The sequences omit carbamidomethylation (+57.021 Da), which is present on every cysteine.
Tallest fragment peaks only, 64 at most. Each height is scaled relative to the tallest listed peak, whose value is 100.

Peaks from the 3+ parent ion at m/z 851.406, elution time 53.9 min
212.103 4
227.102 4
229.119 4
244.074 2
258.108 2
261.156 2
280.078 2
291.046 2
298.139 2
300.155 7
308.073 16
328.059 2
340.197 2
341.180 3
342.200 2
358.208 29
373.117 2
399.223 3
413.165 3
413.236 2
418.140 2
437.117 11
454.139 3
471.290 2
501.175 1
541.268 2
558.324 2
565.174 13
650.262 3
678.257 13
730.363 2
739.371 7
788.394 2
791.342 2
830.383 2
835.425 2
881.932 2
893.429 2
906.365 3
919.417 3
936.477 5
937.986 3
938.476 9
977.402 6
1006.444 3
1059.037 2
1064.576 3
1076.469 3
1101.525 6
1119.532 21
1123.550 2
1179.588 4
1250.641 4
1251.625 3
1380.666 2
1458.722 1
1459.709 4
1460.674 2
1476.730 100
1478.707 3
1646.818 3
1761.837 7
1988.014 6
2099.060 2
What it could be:
- M(ox)CEQILDAVPEADKTNYSLPNK, firm, 99%
PTMs: oxidation on M1; Calculated mass: 2551.1934 Da; Species: Sordaria macrospora
Peaks accounted for: y13 = 1476.730 | y3 = 358.208 | b2 = 308.073 | b4 = 565.174 | b5 = 678.257 | b3 = 437.117 | y16 = 1761.837 | internal-LDA = 300.155 | y18 = 1988.014 | b8 = 977.402 | y8 = 936.477 | y11 = 1250.641 | internal-LD = 229.119 | y13-NH3 = 1459.709 | internal-PN = 212.103 | internal-PE = 227.102 | y10 = 1179.588 | y3-NH3 = 341.180 | internal-LDAV = 399.223 | a5 = 650.262 | y17^2 = 937.986 | b7 = 906.365 | b9 = 1076.469 | internal-PEAD = 413.165 | y15 = 1646.818 | y9 = 1064.576 | y7 = 835.425 | internal-CEQ = 418.140 | y19-NH3 = 2099.060 | b3-CH4SO = 373.117 | y13-NH3^2 = 730.363 | y5 = 558.324 | internal-EQ = 258.108 | y2 = 261.156 | internal-PEA = 298.139 | b2-CH4SO = 244.074 | y3-H2O = 340.197 | y4 = 471.290 | y14^2 = 788.394 | b6 = 791.342 | internal-ILDA = 413.236 | a2 = 280.078 | internal-ILD = 342.200 | y13-H2O = 1458.722 | b4-CH4SO = 501.175

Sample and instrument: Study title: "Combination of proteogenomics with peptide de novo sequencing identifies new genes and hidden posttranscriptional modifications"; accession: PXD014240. The biological material was derived from Sordaria macrospora. Sample conditions: strain: R19027 (wild type); genotype: wild type; genome: PRJNA391581; material: mycelium; time: 7 days; medium: BMM liquid medium; method: trypsin digestion, pH 8. Digestion enzyme: trypsin.